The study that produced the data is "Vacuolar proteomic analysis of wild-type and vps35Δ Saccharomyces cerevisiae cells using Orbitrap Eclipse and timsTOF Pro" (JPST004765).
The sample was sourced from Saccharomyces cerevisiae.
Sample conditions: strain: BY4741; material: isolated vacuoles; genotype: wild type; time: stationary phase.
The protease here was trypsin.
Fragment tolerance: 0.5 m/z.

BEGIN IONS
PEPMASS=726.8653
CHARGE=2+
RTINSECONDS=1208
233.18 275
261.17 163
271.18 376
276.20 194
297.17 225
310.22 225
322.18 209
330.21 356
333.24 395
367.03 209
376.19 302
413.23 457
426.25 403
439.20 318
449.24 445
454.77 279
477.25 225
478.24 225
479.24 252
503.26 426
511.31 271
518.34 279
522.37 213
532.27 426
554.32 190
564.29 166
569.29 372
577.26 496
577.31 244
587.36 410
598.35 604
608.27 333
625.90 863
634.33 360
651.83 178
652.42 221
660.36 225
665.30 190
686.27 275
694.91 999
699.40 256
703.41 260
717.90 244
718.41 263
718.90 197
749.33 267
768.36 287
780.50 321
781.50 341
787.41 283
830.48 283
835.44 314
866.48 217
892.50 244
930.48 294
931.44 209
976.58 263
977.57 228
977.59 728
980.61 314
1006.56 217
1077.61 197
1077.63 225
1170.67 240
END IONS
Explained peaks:
y2 +YK	310.22
y4 +VL	522.37
y8	976.58
y9 +T	1077.63
b2 +M[Oxidation]L	261.17
b3 +D	376.19
b4 +T	477.25
y6-NH3	749.33
a2	233.18
a4	449.24
precursor-H2O²⁺	717.90
Top candidate: M[Oxidation]LDTPIDEVLYK
Estimated probability: 45%
Could also be: other (prob. 55%)
Observed mass: 1451.716 Da